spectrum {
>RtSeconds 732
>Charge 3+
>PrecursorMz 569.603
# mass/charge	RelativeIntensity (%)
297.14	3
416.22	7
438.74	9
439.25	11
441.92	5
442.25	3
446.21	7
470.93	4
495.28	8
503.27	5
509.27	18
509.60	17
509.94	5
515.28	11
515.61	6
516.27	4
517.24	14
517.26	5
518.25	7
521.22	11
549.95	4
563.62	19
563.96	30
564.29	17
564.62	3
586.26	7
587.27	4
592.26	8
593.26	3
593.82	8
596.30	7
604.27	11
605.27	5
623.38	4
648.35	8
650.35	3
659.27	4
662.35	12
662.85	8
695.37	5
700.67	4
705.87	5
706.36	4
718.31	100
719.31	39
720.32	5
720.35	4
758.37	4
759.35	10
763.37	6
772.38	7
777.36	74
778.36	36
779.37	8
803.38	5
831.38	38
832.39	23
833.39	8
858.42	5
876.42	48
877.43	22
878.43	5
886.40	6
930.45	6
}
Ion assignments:
y2+ +DY: 297.14
y4+ +HS: 521.22
y5+ +A: 592.26
y7+ +GK: 777.36
y8+ +V: 876.42
y8++: 438.74
y9++ +I: 495.28
b3+ +RC[Carbamidomethyl]E: 446.21
b4+ +A: 517.24
b5+ +S: 604.27
b6+ +N: 718.31
b7+ +I: 831.38
b7++: 416.22
b8+ +V: 930.45
b11++ +GKA: 593.82
b12++ +H: 662.35
b13++ +S: 705.87
b14++ +D: 763.37
b14+++: 509.27
y7-H2O+: 759.35
b5-H2O+: 586.26
prec-H2O+++: 563.96
y5+ isotope: 593.26
b5+ isotope: 605.27
b6+ isotope: 719.31
y7+ isotope: 778.36
b7+ isotope: 832.39
y8+ isotope: 877.43
Likeliest peptide: RC[Carbamidomethyl]EASNIVGKAHSDY
ID confidence: 0.99
Monoisotopic mass: 1705.7842 Da
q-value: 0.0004
Protein match: Cell adhesion molecule 1 (CADM1, Q9BY67)
Location: 312-326
Measured neutral mass: 1705.787 Da
Stretches of unproven order: R1-E3, G9-K10

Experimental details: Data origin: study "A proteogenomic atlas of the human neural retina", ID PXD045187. The biological source of the sample is Homo sapiens. The sample: material: neural retina; clinical group: healthy (no visual impairment). The peptides result from digestion with chymotrypsin. Instrument of acquisition: timsTOF Pro 2. Low-resolution MS/MS; allow 0.5 m/z on fragment masses.